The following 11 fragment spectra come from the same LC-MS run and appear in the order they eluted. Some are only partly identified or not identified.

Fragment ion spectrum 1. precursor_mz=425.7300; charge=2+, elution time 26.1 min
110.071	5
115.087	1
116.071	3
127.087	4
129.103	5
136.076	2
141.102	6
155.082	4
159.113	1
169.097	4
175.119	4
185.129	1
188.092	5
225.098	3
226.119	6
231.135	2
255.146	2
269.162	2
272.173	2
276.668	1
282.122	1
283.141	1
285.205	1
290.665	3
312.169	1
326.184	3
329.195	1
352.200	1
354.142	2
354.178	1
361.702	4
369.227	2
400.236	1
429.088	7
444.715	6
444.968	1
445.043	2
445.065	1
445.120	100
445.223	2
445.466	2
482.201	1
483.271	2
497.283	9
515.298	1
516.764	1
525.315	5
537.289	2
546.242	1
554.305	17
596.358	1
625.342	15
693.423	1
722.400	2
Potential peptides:
- QPAHLER: 0.45
Measured neutral mass: 849.445 Da
Interpreted peaks:
110.071	5	H immonium
115.087	1	n/a
116.071	3	n/a
127.087	4	n/a
129.103	5	n/a
136.076	2	n/a
141.102	6	n/a
155.082	4	n/a
159.113	1	n/a
169.097	4	n/a
175.119	4	y1
185.129	1	n/a
188.092	5	n/a
225.098	3	n/a
226.119	6	b2
231.135	2	n/a
255.146	2	n/a
269.162	2	a3
272.173	2	n/a
276.668	1	n/a
282.122	1	n/a
283.141	1	n/a
285.205	1	n/a
290.665	3	n/a
312.169	1	n/a
326.184	3	n/a
329.195	1	n/a
352.200	1	n/a
354.142	2	n/a
354.178	1	n/a
361.702	4	y6²⁺
369.227	2	n/a
400.236	1	n/a
429.088	7	n/a
444.715	6	n/a
444.968	1	n/a
445.043	2	n/a
445.065	1	n/a
445.120	100	n/a
445.223	2	n/a
445.466	2	n/a
482.201	1	n/a
483.271	2	n/a
497.283	9	n/a
515.298	1	n/a
516.764	1	n/a
525.315	5	n/a
537.289	2	n/a
546.242	1	n/a
554.305	17	y4
596.358	1	n/a
625.342	15	y5
693.423	1	n/a
722.400	2	y6

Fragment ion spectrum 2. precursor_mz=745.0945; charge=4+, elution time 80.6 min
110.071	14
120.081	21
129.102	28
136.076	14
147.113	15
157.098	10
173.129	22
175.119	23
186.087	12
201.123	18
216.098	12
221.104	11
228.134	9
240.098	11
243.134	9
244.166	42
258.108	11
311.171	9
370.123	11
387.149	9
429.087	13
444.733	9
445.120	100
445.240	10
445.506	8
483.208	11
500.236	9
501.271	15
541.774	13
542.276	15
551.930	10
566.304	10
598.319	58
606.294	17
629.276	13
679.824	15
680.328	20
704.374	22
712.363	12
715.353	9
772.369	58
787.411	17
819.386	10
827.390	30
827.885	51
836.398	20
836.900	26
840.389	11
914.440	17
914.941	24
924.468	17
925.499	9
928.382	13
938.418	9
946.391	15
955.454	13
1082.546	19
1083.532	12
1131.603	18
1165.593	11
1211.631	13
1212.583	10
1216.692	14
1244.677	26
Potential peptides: none found
Measured neutral mass: 2976.349 Da

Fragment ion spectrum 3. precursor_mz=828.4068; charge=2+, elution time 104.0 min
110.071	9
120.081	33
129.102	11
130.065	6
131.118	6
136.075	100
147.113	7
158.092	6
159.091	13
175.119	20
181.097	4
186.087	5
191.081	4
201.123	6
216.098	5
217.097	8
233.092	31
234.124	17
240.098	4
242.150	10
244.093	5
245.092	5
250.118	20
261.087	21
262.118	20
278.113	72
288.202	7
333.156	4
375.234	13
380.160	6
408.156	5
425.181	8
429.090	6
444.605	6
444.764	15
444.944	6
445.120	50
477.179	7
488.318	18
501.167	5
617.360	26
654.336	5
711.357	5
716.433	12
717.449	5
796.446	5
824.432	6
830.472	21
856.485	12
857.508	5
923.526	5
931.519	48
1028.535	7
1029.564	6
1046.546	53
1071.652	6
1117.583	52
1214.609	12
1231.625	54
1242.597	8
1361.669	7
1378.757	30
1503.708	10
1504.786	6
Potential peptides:
- YNFNADTNVELSLR: 0.99
Modifications: none
Molecular formula: C72H110N20O25
Error: +2.4 ppm
Protein: Sorbin and SH3 domain-containing protein 2 (SORBS2, O94875)
Measured neutral mass: 1654.799 Da
Interpreted peaks:
110.071	9	n/a
120.081	33	F immonium
129.102	11	n/a
130.065	6	n/a
131.118	6	n/a
136.075	100	Y immonium
147.113	7	n/a
158.092	6	y1-NH3
159.091	13	n/a
175.119	20	y1
181.097	4	n/a
186.087	5	int(NA)
191.081	4	n/a
201.123	6	int(LS)
216.098	5	int(TN)
217.097	8	n/a
233.092	31	n/a
234.124	17	int(NF-CO)
240.098	4	n/a
242.150	10	n/a
244.093	5	n/a
245.092	5	n/a
250.118	20	a2
261.087	21	b2-NH3
262.118	20	int(NF)
278.113	72	b2
288.202	7	y2
333.156	4	int(FNA)
375.234	13	y3
380.160	6	n/a
408.156	5	b3-NH3
425.181	8	b3
429.090	6	n/a
444.605	6	n/a
444.764	15	n/a
444.944	6	n/a
445.120	50	n/a
477.179	7	n/a
488.318	18	y4
501.167	5	n/a
617.360	26	y5
654.336	5	n/a
711.357	5	n/a
716.433	12	y6
717.449	5	n/a
796.446	5	n/a
824.432	6	n/a
830.472	21	y7
856.485	12	n/a
857.508	5	n/a
923.526	5	n/a
931.519	48	y8
1028.535	7	y9-H2O
1029.564	6	n/a
1046.546	53	y9
1071.652	6	n/a
1117.583	52	y10
1214.609	12	y11-NH3
1231.625	54	y11
1242.597	8	n/a
1361.669	7	y12-NH3
1378.757	30	n/a
1503.708	10	n/a
1504.786	6	n/a

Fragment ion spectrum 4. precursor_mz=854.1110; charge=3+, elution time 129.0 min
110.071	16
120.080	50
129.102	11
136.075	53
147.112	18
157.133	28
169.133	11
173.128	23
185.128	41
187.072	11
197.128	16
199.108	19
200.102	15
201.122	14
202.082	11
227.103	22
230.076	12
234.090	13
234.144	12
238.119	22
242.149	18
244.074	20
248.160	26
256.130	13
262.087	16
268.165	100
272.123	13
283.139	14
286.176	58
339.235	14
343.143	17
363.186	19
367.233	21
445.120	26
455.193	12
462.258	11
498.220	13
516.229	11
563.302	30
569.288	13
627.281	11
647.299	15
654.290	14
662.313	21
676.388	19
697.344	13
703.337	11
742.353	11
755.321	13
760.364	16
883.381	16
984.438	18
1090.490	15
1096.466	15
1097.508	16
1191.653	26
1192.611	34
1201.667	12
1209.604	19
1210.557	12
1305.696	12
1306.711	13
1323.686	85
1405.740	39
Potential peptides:
- C[+57.0215]TVTGAGIGPTIQIGEETVITVDTK: 0.90
Modifications: carbamidomethylation on C1
Molecular formula: C109H186N28O40S
Error: +0.4 ppm
Protein: Isoform 2 of Filamin-A (FLNA, P21333-2)
Measured neutral mass: 2559.311 Da
Interpreted peaks:
110.071	16	n/a
120.080	50	n/a
129.102	11	y1-H2O
136.075	53	n/a
147.112	18	y1
157.133	28	n/a
169.133	11	n/a
173.128	23	n/a
185.128	41	n/a
187.072	11	n/a
197.128	16	n/a
199.108	19	n/a
200.102	15	n/a
201.122	14	n/a
202.082	11	n/a
227.103	22	n/a
230.076	12	n/a
234.090	13	a2
234.144	12	n/a
238.119	22	n/a
242.149	18	n/a
244.074	20	b2-H2O
248.160	26	y2
256.130	13	n/a
262.087	16	b2
268.165	100	n/a
272.123	13	n/a
283.139	14	n/a
286.176	58	n/a
339.235	14	n/a
343.143	17	b3-H2O
363.186	19	y3
367.233	21	n/a
445.120	26	n/a
455.193	12	n/a
462.258	11	y4
498.220	13	n/a
516.229	11	n/a
563.302	30	y5
569.288	13	n/a
627.281	11	n/a
647.299	15	n/a
654.290	14	n/a
662.313	21	n/a
676.388	19	y6
697.344	13	n/a
703.337	11	n/a
742.353	11	b8-H2O
755.321	13	n/a
760.364	16	b8
883.381	16	n/a
984.438	18	n/a
1090.490	15	n/a
1096.466	15	n/a
1097.508	16	n/a
1191.653	26	n/a
1192.611	34	n/a
1201.667	12	n/a
1209.604	19	n/a
1210.557	12	n/a
1305.696	12	n/a
1306.711	13	n/a
1323.686	85	n/a
1405.740	39	n/a

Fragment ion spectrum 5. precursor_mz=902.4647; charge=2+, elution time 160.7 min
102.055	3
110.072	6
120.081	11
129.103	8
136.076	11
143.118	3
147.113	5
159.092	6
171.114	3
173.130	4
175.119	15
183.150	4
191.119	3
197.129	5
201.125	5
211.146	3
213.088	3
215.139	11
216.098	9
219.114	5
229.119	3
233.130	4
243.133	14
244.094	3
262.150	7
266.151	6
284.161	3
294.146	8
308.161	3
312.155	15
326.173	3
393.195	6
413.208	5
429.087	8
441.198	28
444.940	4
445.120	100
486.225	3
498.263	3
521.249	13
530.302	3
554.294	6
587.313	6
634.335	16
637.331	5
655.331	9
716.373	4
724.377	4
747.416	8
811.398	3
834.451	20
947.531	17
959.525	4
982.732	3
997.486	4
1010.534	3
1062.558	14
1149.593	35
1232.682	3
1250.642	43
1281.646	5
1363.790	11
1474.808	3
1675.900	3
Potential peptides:
- [-17.0265]-QSLELTSDLSILQMSR: 0.99
Modifications: cyclisation to pyroglutamate on the N-terminus
Molecular formula: C76H130N20O28S
Error: +3.6 ppm
Protein: Sarcolemmal membrane-associated protein (SLMAP, Q14BN4)
Measured neutral mass: 1802.915 Da
Interpreted peaks:
102.055	3	E immonium
110.072	6	n/a
120.081	11	n/a
129.103	8	n/a
136.076	11	n/a
143.118	3	n/a
147.113	5	n/a
159.092	6	n/a
171.114	3	n/a
173.130	4	int(SL-CO)
175.119	15	y1
183.150	4	n/a
191.119	3	n/a
197.129	5	int(LT-H2O)
201.125	5	int(SL)
211.146	3	n/a
213.088	3	n/a
215.139	11	int(LT)
216.098	9	n/a
219.114	5	n/a
229.119	3	int(DL)
233.130	4	n/a
243.133	14	int(LE)
244.094	3	n/a
262.150	7	y2
266.151	6	n/a
284.161	3	a3
294.146	8	b3-H2O
308.161	3	n/a
312.155	15	b3
326.173	3	n/a
393.195	6	y3
413.208	5	n/a
429.087	8	n/a
441.198	28	b4
444.940	4	n/a
445.120	100	n/a
486.225	3	n/a
498.263	3	n/a
521.249	13	y4
530.302	3	n/a
554.294	6	n/a
587.313	6	n/a
634.335	16	y5
637.331	5	n/a
655.331	9	b6
716.373	4	n/a
724.377	4	n/a
747.416	8	y6
811.398	3	n/a
834.451	20	y7
947.531	17	y8
959.525	4	n/a
982.732	3	n/a
997.486	4	n/a
1010.534	3	n/a
1062.558	14	y9
1149.593	35	y10
1232.682	3	n/a
1250.642	43	y11
1281.646	5	n/a
1363.790	11	n/a
1474.808	3	n/a
1675.900	3	n/a

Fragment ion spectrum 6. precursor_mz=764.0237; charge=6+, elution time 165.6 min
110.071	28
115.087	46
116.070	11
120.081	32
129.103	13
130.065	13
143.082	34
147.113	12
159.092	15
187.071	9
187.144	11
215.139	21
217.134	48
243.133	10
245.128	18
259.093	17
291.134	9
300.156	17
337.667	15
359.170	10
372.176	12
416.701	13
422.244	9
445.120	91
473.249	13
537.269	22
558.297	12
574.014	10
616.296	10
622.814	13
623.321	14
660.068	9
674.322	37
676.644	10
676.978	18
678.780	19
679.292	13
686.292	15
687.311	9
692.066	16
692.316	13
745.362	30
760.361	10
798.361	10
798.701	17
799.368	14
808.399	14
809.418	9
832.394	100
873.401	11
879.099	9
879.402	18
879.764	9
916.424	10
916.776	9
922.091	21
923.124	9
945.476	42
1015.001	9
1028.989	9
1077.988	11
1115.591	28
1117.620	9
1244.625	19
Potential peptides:
- RAAPFNNWM[+15.9949]ESAMEDLQDMFIVHTIEEIEGLISAHDQFK: 0.45
- RAAPFNNWMESAM[+15.9949]EDLQDMFIVHTIEEIEGLISAHDQFK: 0.25
- RAAPFNNWMESAMEDLQDM[+15.9949]FIVHTIEEIEGLISAHDQFK: 0.15
The site of the modification is ambiguous.
Protein: Alpha-actinin-4 (ACTN4, O43707)
Measured neutral mass: 4578.099 Da
Interpreted peaks (top candidate):
110.071	28	H immonium
115.087	46	n/a
116.070	11	n/a
120.081	32	F immonium
129.103	13	y1-H2O
130.065	13	n/a
143.082	34	n/a
147.113	12	y1
159.092	15	W immonium
187.071	9	n/a
187.144	11	n/a
215.139	21	n/a
217.134	48	n/a
243.133	10	n/a
245.128	18	n/a
259.093	17	n/a
291.134	9	n/a
300.156	17	int(IEG)
337.667	15	y5²⁺
359.170	10	int(PFN)
372.176	12	int(IEE)
416.701	13	y7²⁺
422.244	9	y3
445.120	91	n/a
473.249	13	y8²⁺
537.269	22	y4
558.297	12	y10²⁺
574.014	10	n/a
616.296	10	n/a
622.814	13	y11²⁺
623.321	14	y11²⁺ 13C
660.068	9	n/a
674.322	37	y5
676.644	10	n/a
676.978	18	n/a
678.780	19	n/a
679.292	13	n/a
686.292	15	n/a
687.311	9	b12-H2O²⁺
692.066	16	n/a
692.316	13	n/a
745.362	30	y6
760.361	10	n/a
798.361	10	n/a
798.701	17	n/a
799.368	14	n/a
808.399	14	y14²⁺
809.418	9	n/a
832.394	100	y7
873.401	11	n/a
879.099	9	n/a
879.402	18	n/a
879.764	9	n/a
916.424	10	n/a
916.776	9	n/a
922.091	21	n/a
923.124	9	n/a
945.476	42	y8
1015.001	9	n/a
1028.989	9	n/a
1077.988	11	n/a
1115.591	28	y10
1117.620	9	n/a
1244.625	19	y11

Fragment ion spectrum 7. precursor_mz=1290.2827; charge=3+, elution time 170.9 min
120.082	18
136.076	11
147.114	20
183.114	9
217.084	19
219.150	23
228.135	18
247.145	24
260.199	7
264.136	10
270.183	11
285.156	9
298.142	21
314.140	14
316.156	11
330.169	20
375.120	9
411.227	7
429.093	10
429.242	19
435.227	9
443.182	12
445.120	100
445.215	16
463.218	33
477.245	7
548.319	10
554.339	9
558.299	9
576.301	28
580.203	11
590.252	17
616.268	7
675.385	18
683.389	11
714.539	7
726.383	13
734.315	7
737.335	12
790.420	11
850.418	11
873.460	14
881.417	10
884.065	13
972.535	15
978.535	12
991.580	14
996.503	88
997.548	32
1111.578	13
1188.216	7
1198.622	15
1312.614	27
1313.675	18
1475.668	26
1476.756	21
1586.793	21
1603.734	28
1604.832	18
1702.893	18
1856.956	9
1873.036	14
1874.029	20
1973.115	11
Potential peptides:
- FVSEIVDTVYEDGDSIQVGLVQYNSDPTDEFFLK: 0.90
Modifications: none
Molecular formula: C175H258N38O61
Error: +0.2 ppm
Protein: Collagen alpha-3(VI) chain (COL6A3, P12111)
Measured neutral mass: 3867.826 Da
Interpreted peaks:
120.082	18	F immonium
136.076	11	Y immonium
147.114	20	y1
183.114	9	n/a
217.084	19	n/a
219.150	23	a2
228.135	18	n/a
247.145	24	b2
260.199	7	y2
264.136	10	n/a
270.183	11	int(VGL)
285.156	9	int(QVG)
298.142	21	n/a
314.140	14	n/a
316.156	11	n/a
330.169	20	int(SEI)
375.120	9	n/a
411.227	7	n/a
429.093	10	n/a
429.242	19	n/a
435.227	9	a4
443.182	12	int(PTDE)
445.120	100	n/a
445.215	16	b4-H2O
463.218	33	b4
477.245	7	n/a
548.319	10	n/a
554.339	9	y4
558.299	9	b5-H2O
576.301	28	b5
580.203	11	n/a
590.252	17	int(PTDEF)
616.268	7	n/a
675.385	18	n/a
683.389	11	y5
714.539	7	n/a
726.383	13	n/a
734.315	7	n/a
737.335	12	n/a
790.420	11	n/a
850.418	11	n/a
873.460	14	n/a
881.417	10	n/a
884.065	13	n/a
972.535	15	n/a
978.535	12	n/a
991.580	14	n/a
996.503	88	y8
997.548	32	n/a
1111.578	13	n/a
1188.216	7	n/a
1198.622	15	n/a
1312.614	27	y11
1313.675	18	n/a
1475.668	26	y12
1476.756	21	n/a
1586.793	21	n/a
1603.734	28	y13
1604.832	18	n/a
1702.893	18	n/a
1856.956	9	n/a
1873.036	14	n/a
1874.029	20	n/a
1973.115	11	n/a

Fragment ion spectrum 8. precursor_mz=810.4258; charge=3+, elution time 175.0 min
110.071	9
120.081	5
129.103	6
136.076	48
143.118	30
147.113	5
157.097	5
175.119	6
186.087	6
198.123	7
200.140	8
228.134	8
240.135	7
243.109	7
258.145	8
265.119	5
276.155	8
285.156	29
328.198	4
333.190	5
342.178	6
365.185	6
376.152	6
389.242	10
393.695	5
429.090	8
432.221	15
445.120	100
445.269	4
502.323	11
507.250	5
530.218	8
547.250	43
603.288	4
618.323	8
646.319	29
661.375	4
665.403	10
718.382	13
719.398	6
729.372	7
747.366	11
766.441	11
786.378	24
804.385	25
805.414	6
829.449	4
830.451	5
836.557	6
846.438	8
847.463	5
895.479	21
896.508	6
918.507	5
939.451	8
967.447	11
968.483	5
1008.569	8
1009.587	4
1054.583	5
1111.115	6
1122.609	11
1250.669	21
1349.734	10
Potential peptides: unassigned
Measured neutral mass: 2428.256 Da

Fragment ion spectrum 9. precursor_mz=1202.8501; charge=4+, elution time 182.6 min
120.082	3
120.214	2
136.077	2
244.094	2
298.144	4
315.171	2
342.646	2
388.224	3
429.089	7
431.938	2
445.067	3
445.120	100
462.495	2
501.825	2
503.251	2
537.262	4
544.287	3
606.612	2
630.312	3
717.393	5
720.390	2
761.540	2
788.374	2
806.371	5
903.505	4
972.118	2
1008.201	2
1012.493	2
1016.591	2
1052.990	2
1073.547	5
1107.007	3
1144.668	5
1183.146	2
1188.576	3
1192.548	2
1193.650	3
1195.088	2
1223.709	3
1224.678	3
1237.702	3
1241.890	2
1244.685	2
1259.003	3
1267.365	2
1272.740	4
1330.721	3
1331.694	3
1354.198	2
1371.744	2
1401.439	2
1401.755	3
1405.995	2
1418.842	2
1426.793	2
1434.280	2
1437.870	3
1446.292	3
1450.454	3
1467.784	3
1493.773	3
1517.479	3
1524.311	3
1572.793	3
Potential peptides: none found
Measured neutral mass: 4807.371 Da

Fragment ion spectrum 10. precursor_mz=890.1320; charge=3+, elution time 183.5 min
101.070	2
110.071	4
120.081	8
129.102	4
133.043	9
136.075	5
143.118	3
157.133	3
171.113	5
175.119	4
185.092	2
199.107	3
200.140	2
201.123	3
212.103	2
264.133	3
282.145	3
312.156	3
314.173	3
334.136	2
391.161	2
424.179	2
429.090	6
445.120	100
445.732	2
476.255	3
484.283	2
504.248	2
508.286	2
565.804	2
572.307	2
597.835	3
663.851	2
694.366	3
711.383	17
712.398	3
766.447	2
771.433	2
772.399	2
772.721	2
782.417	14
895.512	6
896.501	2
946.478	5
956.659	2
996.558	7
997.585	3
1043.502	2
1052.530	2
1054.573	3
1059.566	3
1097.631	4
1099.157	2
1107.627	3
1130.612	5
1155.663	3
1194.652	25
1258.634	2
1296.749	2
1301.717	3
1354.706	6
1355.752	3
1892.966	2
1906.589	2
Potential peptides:
- FGEGLLEAELAALC[+57.0215]PTTLAPYYLR: 0.90
Modifications: carbamidomethylation on C14
Molecular formula: C123H190N28O36S
Error: +4.6 ppm
Protein: Heat shock protein beta-6 (HSPB6, O14558)
Measured neutral mass: 2667.374 Da
Interpreted peaks:
101.070	2	n/a
110.071	4	n/a
120.081	8	F immonium
129.102	4	n/a
133.043	9	C(cam) immonium
136.075	5	Y immonium
143.118	3	n/a
157.133	3	n/a
171.113	5	n/a
175.119	4	y1
185.092	2	n/a
199.107	3	n/a
200.140	2	n/a
201.123	3	n/a
212.103	2	n/a
264.133	3	n/a
282.145	3	n/a
312.156	3	n/a
314.173	3	int(LEA)
334.136	2	b3
391.161	2	b4
424.179	2	n/a
429.090	6	n/a
445.120	100	n/a
445.732	2	n/a
476.255	3	n/a
484.283	2	n/a
504.248	2	b5
508.286	2	n/a
565.804	2	n/a
572.307	2	n/a
597.835	3	y10²⁺
663.851	2	n/a
694.366	3	y5-NH3
711.383	17	y5
712.398	3	n/a
766.447	2	n/a
771.433	2	n/a
772.399	2	n/a
772.721	2	n/a
782.417	14	y6
895.512	6	y7
896.501	2	n/a
946.478	5	n/a
956.659	2	n/a
996.558	7	y8
997.585	3	n/a
1043.502	2	n/a
1052.530	2	n/a
1054.573	3	n/a
1059.566	3	n/a
1097.631	4	n/a
1099.157	2	n/a
1107.627	3	n/a
1130.612	5	y20-H2O²⁺
1155.663	3	n/a
1194.652	25	y10
1258.634	2	n/a
1296.749	2	n/a
1301.717	3	n/a
1354.706	6	y11
1355.752	3	n/a
1892.966	2	n/a
1906.589	2	n/a

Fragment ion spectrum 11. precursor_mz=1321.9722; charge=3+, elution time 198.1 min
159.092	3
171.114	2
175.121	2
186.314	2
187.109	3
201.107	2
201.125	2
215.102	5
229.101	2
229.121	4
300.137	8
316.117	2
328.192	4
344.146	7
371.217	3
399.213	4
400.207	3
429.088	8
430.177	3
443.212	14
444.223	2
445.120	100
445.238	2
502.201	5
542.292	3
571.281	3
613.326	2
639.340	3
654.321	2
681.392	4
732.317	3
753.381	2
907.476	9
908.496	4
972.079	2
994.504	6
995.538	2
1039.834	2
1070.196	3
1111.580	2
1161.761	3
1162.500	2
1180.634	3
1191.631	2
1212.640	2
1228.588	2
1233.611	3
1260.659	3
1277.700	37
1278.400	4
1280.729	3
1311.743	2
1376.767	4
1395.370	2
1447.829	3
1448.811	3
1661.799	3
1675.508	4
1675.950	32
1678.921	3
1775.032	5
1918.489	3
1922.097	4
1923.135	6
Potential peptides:
- VDLDVAGLENWVWAEDMVFVPMAVPWSPEHQLQR: 0.90
Modifications: none
Molecular formula: C182H267N45O51S2
Error: -4.4 ppm
Protein: Amine oxidase [copper-containing] 3 (AOC3, Q16853)
Measured neutral mass: 3962.895 Da
Interpreted peaks:
159.092	3	W immonium
171.114	2	n/a
175.121	2	y1
186.314	2	n/a
187.109	3	a2
201.107	2	n/a
201.125	2	n/a
215.102	5	b2
229.101	2	n/a
229.121	4	n/a
300.137	8	n/a
316.117	2	n/a
328.192	4	b3
344.146	7	n/a
371.217	3	n/a
399.213	4	n/a
400.207	3	n/a
429.088	8	n/a
430.177	3	n/a
443.212	14	b4
444.223	2	n/a
445.120	100	n/a
445.238	2	y7-H2O²⁺
502.201	5	n/a
542.292	3	b5
571.281	3	n/a
613.326	2	b6
639.340	3	y10²⁺
654.321	2	n/a
681.392	4	y5
732.317	3	n/a
753.381	2	n/a
907.476	9	y7
908.496	4	n/a
972.079	2	n/a
994.504	6	y8
995.538	2	n/a
1039.834	2	n/a
1070.196	3	n/a
1111.580	2	n/a
1161.761	3	n/a
1162.500	2	n/a
1180.634	3	n/a
1191.631	2	n/a
1212.640	2	n/a
1228.588	2	n/a
1233.611	3	n/a
1260.659	3	n/a
1277.700	37	n/a
1278.400	4	n/a
1280.729	3	n/a
1311.743	2	n/a
1376.767	4	n/a
1395.370	2	n/a
1447.829	3	n/a
1448.811	3	n/a
1661.799	3	n/a
1675.508	4	n/a
1675.950	32	n/a
1678.921	3	n/a
1775.032	5	n/a
1918.489	3	n/a
1922.097	4	n/a
1923.135	6	n/a

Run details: The sample originates from Homo sapiens. Recorded for this sample: material: umbilical artery; treatment: native (not decellularized). Enzymatic digestion was performed using trypsin. The peptide ions were fragmented by HCD; the mass spectrometer was LTQ.